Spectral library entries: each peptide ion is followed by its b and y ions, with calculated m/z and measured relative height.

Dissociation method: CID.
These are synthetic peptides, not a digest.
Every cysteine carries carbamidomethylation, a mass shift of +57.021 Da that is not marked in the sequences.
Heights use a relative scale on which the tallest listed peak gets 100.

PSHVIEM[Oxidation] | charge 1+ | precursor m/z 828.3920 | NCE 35
322.151, 12% [b3]
408.180, 3% [y3]
421.219, 54% [b4]
507.248, 5% [y4]
534.303, 69% [b5]
644.307, 24% [y5]
663.346, 100% [b6]
731.339, 4% [y6]

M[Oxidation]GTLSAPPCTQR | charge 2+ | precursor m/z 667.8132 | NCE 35
205.064, 2% [b2]
306.112, 3% [b3]
404.225, 2% [y3]
419.196, 2% [b4]
506.228, 4% [b5]
515.261, 2% [y9 2+]
577.265, 20% [b6]
661.309, 2% [y5]
758.361, 100% [y6]
829.398, 18% [y7]
916.431, 18% [y8]
931.401, 1% [b9]
1029.515, 8% [y9]
1160.507, 2% [b11]

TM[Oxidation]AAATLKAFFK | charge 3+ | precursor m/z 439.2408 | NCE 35
147.113, 2% [y1]
249.090, 11% [b2]
294.181, 2% [y2]
320.127, 2% [b3]
320.694, 2% [y5 2+]
377.237, 1% [y6 2+]
391.165, 2% [b4]
427.760, 13% [y7 2+]
463.279, 6% [y8 2+]
498.797, 10% [y9 2+]
512.287, 7% [y4]
534.316, 100% [y10 2+]
563.249, 2% [b6]
585.305, 2% [b11 2+]
607.834, 28% [y11 2+]
640.382, 4% [y5]
753.466, 1% [y6]

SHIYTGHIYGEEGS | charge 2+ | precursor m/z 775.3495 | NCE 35
225.098, 8% [b2]
292.114, 4% [y3]
338.182, 21% [b3]
398.690, 4% [b7 2+]
421.157, 1% [y4]
455.233, 5% [b8 2+]
474.707, 2% [y9 2+]
478.178, 6% [y5]
501.246, 10% [b4]
525.230, 5% [y10 2+]
536.764, 6% [b9 2+]
565.275, 6% [b10 2+]
602.293, 5% [b5]
606.762, 2% [y11 2+]
629.796, 19% [b11 2+]
641.241, 24% [y6]
659.315, 4% [b6]
663.304, 1% [y12 2+]
694.318, 100% [b12 2+]
722.828, 90% [b13 2+]
731.833, 9% [y13 2+]
754.325, 9% [y7]
796.374, 10% [b7]
891.384, 6% [y8]
909.458, 41% [b8]
948.406, 11% [y9]
1049.453, 16% [y10]
1072.521, 40% [b9]
1129.542, 7% [b10]
1212.517, 28% [y11]
1258.585, 18% [b11]
1325.601, 25% [y12]
1387.628, 2% [b12]